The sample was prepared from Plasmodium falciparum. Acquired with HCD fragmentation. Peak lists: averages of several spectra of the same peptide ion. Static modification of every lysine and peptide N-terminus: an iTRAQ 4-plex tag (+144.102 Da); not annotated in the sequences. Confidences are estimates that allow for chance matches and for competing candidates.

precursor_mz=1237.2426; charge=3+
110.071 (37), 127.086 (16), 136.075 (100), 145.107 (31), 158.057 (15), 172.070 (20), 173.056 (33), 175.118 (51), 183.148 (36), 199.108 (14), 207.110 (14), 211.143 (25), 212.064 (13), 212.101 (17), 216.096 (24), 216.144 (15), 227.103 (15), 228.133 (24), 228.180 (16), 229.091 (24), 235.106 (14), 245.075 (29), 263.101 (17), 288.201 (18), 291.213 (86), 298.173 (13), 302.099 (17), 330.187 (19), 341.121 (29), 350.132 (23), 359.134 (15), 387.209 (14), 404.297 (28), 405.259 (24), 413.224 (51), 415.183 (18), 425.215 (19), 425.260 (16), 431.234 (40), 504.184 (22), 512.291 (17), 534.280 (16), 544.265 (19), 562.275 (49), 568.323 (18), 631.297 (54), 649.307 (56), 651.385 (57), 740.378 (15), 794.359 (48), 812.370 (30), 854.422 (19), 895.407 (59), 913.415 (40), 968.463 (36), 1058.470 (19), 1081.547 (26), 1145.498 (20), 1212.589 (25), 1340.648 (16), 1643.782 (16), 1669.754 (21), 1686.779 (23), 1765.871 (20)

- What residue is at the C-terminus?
  Arginine, written R.

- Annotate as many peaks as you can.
  136.075 = immonium Y; 895.407 = b7-H2O; 649.307 = b5; 631.297 = b5-H2O; 413.224 = b3-H2O; 175.118 = y1; 562.275 = b4; 794.359 = b6-H2O; 913.415 = b7; 431.234 = b3; 110.071 = immonium H; 183.148 = int. PL-CO; 968.463 = y8; 145.107 = cleaved tag; 812.370 = b6; 245.075 = int. DE; 1081.547 = y9; 211.143 = int. PL; 1212.589 = y10; 228.133 = int. LN; 216.096 = int. NT; 229.091 = int. NN; 350.132 = int. SFD; 1765.871 = y15; 1145.498 = b9-H2O; 544.265 = b4-H2O; 854.422 = y7; 1058.470 = b8-H2O; 330.187 = b2; 288.201 = y2; 263.101 = int. FD; 512.291 = y4; 534.280 = a4; 1340.648 = y11; 425.260 = y3; 740.378 = y6; 216.144 = b1; 235.106 = int. SF; 207.110 = int. SF-CO; 298.173 = int. PLS

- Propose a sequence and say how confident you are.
  ANTMSYTYSFDELNYPLSQQMLNNNNSHLR
Reliability: near certain
Competing matches: nothing close

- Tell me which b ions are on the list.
  b1, b2, b3, b4, b5, b6 and b7.

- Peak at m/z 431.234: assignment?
  m/z 431.234, ion b3, the first 3 residues (ANT), charge 1+.

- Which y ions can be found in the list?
  y1, y2, y3, y4, y6, y7, y8, y9, y10, y11 and y15.